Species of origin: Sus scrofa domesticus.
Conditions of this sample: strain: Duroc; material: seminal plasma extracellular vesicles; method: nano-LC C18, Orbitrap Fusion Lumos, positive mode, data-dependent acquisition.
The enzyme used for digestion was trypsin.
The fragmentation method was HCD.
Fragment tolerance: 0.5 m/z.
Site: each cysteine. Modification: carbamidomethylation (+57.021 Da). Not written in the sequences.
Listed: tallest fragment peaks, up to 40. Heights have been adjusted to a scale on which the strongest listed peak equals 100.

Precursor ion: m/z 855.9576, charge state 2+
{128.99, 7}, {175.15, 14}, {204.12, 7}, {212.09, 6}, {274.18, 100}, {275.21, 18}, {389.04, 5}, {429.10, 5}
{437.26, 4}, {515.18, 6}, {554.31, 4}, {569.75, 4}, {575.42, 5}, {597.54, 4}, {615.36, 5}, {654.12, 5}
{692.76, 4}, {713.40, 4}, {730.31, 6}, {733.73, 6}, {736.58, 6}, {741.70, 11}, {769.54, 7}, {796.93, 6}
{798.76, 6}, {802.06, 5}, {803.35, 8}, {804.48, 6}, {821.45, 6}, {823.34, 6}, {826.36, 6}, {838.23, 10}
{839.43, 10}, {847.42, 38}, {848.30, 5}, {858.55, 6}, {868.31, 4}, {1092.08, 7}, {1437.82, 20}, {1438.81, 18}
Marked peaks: 175.15: y1 | 212.09: b3-H2O | 274.18: y2 | 515.18: b6 | 741.70: y12 2+ or y6 | 847.42: p-H2O 2+ | 1437.82: b13 | 1438.81: b13 13C
Proposed peptide: ASAVGERLWSHKDVR
Certainty: confident, 99%
Modifications: none; Formula: C74H119N25O22; Calculated monoisotopic mass: 1709.8962 Da; Precursor mass error: +2.6 ppm; Explained intensity: 52%; Backbone bonds with an ion: 3 of 14; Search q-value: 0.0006